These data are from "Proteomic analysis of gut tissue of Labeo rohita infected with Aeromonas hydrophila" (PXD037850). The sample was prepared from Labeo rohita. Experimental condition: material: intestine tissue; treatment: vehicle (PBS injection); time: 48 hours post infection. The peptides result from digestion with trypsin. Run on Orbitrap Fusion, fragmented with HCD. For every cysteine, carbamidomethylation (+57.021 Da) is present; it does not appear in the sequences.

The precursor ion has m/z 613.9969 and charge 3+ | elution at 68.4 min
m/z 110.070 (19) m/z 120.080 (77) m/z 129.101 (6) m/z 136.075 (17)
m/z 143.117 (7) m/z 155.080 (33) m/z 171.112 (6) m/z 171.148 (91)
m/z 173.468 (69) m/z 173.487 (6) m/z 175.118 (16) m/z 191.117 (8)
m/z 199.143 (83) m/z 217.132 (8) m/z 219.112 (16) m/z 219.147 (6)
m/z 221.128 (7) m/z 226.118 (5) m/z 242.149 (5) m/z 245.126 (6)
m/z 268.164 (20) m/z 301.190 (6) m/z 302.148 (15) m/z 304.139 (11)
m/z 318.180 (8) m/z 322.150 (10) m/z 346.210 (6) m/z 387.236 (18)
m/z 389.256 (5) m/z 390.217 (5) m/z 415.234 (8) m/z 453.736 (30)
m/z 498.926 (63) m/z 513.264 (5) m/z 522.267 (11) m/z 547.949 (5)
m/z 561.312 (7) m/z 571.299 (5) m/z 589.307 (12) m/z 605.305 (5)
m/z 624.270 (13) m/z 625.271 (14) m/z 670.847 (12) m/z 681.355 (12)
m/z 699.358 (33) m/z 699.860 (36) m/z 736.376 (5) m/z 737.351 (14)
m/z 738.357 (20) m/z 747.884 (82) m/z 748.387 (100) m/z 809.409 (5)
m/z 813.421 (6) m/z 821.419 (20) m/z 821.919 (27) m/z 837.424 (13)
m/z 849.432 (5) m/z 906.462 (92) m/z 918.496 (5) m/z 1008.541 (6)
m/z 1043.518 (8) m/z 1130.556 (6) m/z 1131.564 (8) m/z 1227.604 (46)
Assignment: VVFPGLPSHPQYELTR [99%]
Molecular formula: C86H130N22O23; Precursor error: +0.5 ppm; Explained intensity: 79%; Cleavages seen: 11 of 15; Measured neutral mass: 1838.969 Da; Order not shown by the fragments: Y12-T15
Ions assigned:
y1 175.118
y5 681.355
y6 809.409
y7 906.462
y7²⁺ 453.736
y8 1043.518
y8²⁺ 522.267
y9 1130.556
y10 1227.604
y11²⁺ 670.847
y12²⁺ 699.358
y13²⁺ 747.884
y13³⁺ 498.926
y14²⁺ 821.419
y14³⁺ 547.949
b2 199.143
b3 346.210
y8-H2O²⁺ 513.264
y10-H2O²⁺ 605.305
a2 171.148
internal-GL-CO 143.117
internal-PG 155.080
internal-GL 171.112
internal-FP-CO 217.132
internal-PQ 226.118
internal-FP 245.126
internal-PGL 268.164
internal-FPG 302.148
internal-PSH-H2O 304.139
internal-PSH 322.150
internal-FPGL 415.234
internal-PGLPSH 589.307
immonium H 110.070
immonium F 120.080
immonium Y 136.075
y12²⁺ 13C 699.860
y13²⁺ 13C 748.387
y14²⁺ 13C 821.919
y9 13C 1131.564